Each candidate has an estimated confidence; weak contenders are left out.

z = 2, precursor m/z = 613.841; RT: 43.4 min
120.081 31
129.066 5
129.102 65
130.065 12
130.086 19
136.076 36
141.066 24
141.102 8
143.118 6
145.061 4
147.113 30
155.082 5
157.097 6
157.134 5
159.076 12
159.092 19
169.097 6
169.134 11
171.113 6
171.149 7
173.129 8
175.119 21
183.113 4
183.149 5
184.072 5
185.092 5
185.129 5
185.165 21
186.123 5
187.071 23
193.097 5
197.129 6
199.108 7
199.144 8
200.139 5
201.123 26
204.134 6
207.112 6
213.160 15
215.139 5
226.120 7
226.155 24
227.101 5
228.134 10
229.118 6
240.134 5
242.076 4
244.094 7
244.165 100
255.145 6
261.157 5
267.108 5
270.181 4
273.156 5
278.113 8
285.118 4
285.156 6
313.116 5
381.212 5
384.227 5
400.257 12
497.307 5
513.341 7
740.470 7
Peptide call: ADGSGVQVIGVPK
Est. probability: 99%
PTMs: none
Cleavages seen: 7 of 12
Observed mass: 1225.667 Da
Ions assigned:
120.081 31 none
129.066 5 none
129.102 65 y1-H2O
130.065 12 none
130.086 19 y1-NH3
136.076 36 none
141.066 24 none
141.102 8 none
143.118 6 none
145.061 4 none
147.113 30 y1
155.082 5 none
157.097 6 none
157.134 5 none
159.076 12 a2
159.092 19 none
169.097 6 none
169.134 11 none
171.113 6 none
171.149 7 none
173.129 8 none
175.119 21 none
183.113 4 none
183.149 5 none
184.072 5 none
185.092 5 none
185.129 5 none
185.165 21 none
186.123 5 none
187.071 23 b2
193.097 5 none
197.129 6 none
199.108 7 none
199.144 8 none
200.139 5 none
201.123 26 none
204.134 6 none
207.112 6 none
213.160 15 none
215.139 5 none
226.120 7 none
226.155 24 y2-H2O
227.101 5 none
228.134 10 none
229.118 6 none
240.134 5 none
242.076 4 none
244.094 7 b3
244.165 100 y2
255.145 6 none
261.157 5 none
267.108 5 none
270.181 4 int VIG
273.156 5 none
278.113 8 none
285.118 4 none
285.156 6 int GVQ
313.116 5 b4-H2O
381.212 5 none
384.227 5 int GVQV
400.257 12 y4
497.307 5 none
513.341 7 y5
740.470 7 y7

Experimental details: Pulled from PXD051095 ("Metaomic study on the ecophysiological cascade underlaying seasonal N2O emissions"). Recorded for this sample: organism: wastewater treatment plant microbial community; extract: total protein, tryptic peptides. Enzymatic digestion was performed using trypsin. Recorded with HCD fragmentation (instrument: Q Exactive Plus).